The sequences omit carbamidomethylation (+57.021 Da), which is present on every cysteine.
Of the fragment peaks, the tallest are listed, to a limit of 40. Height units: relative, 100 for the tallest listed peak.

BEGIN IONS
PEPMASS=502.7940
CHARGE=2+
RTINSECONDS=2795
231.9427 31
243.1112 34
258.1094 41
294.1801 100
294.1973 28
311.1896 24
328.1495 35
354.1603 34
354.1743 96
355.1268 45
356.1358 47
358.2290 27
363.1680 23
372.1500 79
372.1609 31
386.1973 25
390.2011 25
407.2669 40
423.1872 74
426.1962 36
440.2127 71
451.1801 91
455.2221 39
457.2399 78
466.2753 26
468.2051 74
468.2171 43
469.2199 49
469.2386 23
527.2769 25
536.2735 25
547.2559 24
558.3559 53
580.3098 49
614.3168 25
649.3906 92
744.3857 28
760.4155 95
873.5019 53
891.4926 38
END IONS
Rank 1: LNQEILFK, probability 0.95
Modifications: none
Molecular formula: C47H77N11O13
Theoretical neutral mass: 1003.5702 Da
Matched intensity: 30%
Neutral mass: 1003.573 Da
Order taken from the database: N2-Q3, E4-I5, F7-K8
Identified fragments: y2 (294.1801), y3 (407.2669), y5 (649.3906), y7 (891.4926), y6-NH3 (760.4155), b4-NH3 (468.2051), b5-H2O (580.3098), internal NQE (372.1500)

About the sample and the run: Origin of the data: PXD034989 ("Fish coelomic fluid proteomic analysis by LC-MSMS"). Protease used: trypsin. MS/MS acquired on timsTOF Pro.